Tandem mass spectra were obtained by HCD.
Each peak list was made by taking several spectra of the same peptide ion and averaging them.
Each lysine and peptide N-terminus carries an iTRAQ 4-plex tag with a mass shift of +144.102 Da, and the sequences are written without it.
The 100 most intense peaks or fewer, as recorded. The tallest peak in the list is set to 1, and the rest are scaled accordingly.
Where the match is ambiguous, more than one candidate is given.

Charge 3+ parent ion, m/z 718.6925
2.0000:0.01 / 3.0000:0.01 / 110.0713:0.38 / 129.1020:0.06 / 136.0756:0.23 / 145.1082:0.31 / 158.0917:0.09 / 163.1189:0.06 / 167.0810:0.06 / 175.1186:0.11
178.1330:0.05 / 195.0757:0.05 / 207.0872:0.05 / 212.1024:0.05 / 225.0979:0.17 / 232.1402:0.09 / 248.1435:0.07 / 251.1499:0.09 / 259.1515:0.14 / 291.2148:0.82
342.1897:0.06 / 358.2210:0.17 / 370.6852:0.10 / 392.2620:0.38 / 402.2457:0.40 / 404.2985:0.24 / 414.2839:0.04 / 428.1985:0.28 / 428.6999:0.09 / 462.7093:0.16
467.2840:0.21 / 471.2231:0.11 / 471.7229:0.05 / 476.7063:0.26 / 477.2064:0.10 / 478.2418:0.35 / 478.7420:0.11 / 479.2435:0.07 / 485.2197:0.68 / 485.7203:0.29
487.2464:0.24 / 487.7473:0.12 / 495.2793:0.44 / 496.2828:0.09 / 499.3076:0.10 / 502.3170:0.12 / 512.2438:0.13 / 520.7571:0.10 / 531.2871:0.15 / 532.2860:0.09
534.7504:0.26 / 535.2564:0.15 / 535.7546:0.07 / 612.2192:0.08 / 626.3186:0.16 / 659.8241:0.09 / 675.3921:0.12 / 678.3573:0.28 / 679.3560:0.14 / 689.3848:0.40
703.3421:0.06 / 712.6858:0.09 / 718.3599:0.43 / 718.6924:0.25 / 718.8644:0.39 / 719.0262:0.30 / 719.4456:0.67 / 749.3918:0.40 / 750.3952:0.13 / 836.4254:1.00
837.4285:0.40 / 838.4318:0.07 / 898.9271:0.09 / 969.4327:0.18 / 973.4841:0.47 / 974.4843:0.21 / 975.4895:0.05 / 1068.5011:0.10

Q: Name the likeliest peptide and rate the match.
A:
- NVHMNDNVLHSAFEVGAR: secure

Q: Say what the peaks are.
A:
- y1, 175.1186
- y4, 402.2457
- y5, 531.2871
- y6, 678.3573
- y7, 749.3918
- y8, 836.4254
- y9, 973.4841
- y9^2, 487.2464
- y16^2, 898.9271
- b1, 259.1515
- b2, 358.2210
- b3, 495.2793
- b3^2, 248.1435
- b4, 626.3186
- b5^2, 370.6852
- b6^2, 428.1985
- b7, 969.4327
- b7^2, 485.2197
- b8, 1068.5011
- b8^2, 534.7504
- b10^2, 659.8241
- b11^2, 703.3421
- y1-NH3, 158.0917
- b7-NH3^2, 476.7063
- a3, 467.2840
- parent-H2O^3, 712.6858
- parent^3, 718.6924
- HS-H2O internal, 207.0872
- HS internal, 225.0979
- LH internal, 251.1499
- immonium H, 110.0713
- tag ion, 145.1082
- b6^2 M+1, 428.6999
- b7-NH3^2 M+1, 477.2064
- b7^2 M+1, 485.7203
- y9^2 M+1, 487.7473
- b3 M+1, 496.2828
- y5 M+1, 532.2860
- b8^2 M+1, 535.2564
- b8^2 M+2, 535.7546
- y6 M+1, 679.3560
- parent^3 M+1, 719.0262
- y7 M+1, 750.3952
- y8 M+1, 837.4285
- y8 M+2, 838.4318
- y9 M+1, 974.4843
- y9 M+2, 975.4895

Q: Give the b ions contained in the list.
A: b1, b2, b3, b4, b5, b6, b7, b8, b10 and b11.

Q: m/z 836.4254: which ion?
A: m/z: 836.4254 | Ion: y8 | Description: the last 8 residues (SAFEVGAR), charge 1+

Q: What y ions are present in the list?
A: y1, y4, y5, y6, y7, y8, y9 and y16.